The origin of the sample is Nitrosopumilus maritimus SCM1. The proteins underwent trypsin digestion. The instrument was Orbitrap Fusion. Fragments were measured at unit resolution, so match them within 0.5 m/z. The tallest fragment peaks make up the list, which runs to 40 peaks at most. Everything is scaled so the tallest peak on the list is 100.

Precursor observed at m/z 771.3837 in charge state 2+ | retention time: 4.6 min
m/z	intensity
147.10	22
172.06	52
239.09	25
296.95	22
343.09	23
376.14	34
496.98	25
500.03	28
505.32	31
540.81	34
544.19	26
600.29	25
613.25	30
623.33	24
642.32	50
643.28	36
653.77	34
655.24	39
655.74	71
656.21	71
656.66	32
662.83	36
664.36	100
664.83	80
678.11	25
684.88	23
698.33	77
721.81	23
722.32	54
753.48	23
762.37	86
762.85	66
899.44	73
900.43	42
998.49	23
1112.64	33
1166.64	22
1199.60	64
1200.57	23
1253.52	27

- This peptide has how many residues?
  The peptide has 14 residues.

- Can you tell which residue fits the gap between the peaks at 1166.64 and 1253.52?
  Taking the difference yields 86.88, in agreement with serine (S), residue mass 87.03.

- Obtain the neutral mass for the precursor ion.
  Neutral mass: 1540.753 Da; formula: (m/z − 1.00728) × 2.

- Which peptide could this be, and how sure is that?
  VDQSNVEKHESAAK [confident]

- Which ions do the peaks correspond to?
  147.10,y1
343.09,b3
376.14,y4
500.03,y9 2+
505.32,y5
544.19,b5
600.29,y11 2+
642.32,y6
662.83,b12 2+
664.36,y12 2+
698.33,b13 2+
722.32,y13 2+
762.37,precursor-H2O 2+
899.44,y8
998.49,y9
1112.64,y10
1166.64,b10
1199.60,y11
1200.57,y11 isotope
1253.52,b11